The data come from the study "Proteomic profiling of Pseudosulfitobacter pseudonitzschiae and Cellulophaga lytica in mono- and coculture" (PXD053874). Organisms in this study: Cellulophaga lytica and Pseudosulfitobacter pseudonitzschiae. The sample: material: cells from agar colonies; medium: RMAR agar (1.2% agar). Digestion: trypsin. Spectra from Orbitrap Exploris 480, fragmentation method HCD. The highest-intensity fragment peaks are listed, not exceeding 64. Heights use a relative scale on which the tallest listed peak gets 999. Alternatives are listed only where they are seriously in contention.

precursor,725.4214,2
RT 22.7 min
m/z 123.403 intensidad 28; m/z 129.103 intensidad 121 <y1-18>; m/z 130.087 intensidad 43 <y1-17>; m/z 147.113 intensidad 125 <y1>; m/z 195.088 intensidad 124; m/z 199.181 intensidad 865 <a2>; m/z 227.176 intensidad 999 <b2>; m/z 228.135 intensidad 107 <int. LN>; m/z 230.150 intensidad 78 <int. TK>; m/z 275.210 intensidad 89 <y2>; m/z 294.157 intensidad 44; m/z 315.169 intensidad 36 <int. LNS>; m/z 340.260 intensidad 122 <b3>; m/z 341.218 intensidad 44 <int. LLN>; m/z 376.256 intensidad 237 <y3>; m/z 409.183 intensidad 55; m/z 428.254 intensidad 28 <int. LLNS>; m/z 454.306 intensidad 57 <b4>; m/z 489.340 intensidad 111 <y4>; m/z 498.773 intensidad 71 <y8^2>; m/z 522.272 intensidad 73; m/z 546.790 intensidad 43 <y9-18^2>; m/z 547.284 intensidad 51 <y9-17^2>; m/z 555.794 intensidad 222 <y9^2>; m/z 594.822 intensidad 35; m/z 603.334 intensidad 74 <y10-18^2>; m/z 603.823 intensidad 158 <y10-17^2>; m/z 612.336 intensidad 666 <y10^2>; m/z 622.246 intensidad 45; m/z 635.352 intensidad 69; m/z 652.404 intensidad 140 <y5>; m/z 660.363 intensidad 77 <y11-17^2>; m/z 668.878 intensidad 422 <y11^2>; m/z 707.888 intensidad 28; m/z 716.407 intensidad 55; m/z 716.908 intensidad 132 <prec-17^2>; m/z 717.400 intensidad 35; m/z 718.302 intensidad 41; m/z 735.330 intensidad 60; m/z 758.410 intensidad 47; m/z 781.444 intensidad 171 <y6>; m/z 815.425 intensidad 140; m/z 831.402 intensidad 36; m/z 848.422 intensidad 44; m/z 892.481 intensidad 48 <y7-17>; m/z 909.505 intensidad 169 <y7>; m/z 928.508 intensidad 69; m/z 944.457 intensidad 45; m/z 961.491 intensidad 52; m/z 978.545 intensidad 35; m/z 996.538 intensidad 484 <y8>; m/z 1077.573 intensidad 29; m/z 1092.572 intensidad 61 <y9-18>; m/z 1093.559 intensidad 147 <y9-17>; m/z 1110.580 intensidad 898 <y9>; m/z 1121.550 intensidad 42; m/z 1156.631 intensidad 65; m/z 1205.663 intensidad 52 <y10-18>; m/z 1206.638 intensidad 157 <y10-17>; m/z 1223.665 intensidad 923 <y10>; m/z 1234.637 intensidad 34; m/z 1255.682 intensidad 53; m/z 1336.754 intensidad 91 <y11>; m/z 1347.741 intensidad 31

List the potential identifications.
ILLNSQEYITKK
Match confidence: confident
Further peaks fit a co-eluting peptide: GHVDLLGPASEVQK (2+, m/z 725.39): b2 195.088, b3 294.157, b4 409.183, b6 635.352, y7 758.410, y8 815.425, y9 928.508